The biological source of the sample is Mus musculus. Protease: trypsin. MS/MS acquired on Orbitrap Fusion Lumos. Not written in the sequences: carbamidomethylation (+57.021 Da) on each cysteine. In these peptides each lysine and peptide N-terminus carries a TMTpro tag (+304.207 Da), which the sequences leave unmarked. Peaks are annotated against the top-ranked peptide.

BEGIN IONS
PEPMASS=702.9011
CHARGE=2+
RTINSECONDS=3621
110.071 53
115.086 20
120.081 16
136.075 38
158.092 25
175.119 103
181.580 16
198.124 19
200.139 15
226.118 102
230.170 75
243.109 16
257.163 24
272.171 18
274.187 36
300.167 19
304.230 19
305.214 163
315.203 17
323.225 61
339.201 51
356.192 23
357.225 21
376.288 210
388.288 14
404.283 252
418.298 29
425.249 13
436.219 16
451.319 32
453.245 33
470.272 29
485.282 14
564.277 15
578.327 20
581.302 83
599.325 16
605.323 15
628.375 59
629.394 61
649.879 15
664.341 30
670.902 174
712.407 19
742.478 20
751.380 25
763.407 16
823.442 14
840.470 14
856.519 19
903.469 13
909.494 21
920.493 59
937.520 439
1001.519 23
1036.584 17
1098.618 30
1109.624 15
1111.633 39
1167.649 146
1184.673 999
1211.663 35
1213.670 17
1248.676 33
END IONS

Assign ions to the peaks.
y1 = 175.119, y2 = 274.187, y8 = 1001.519, b1 = 404.283, b3 = 629.394, b4 = 742.478, b5 = 856.519, y1-NH3 = 158.092, y2-NH3 = 257.163, y3-CH4SO = 357.225, y4-CH4SO = 485.282, y5-CH4SO = 599.325, y6-CH4SO = 712.407, y7-CH4SO = 840.470, y8-CH4SO = 937.520, a1 = 376.288, prec-CH4SO²⁺ = 670.902, cleaved tag = 305.214

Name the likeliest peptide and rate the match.
VPQLNQM[+15.9949]VR
Confidence: 99%
Close rivals: n/a

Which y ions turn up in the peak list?
y1, y2 and y8.

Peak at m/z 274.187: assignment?
It is y2 at m/z 274.187: the last 2 residues (VR), charge 1+.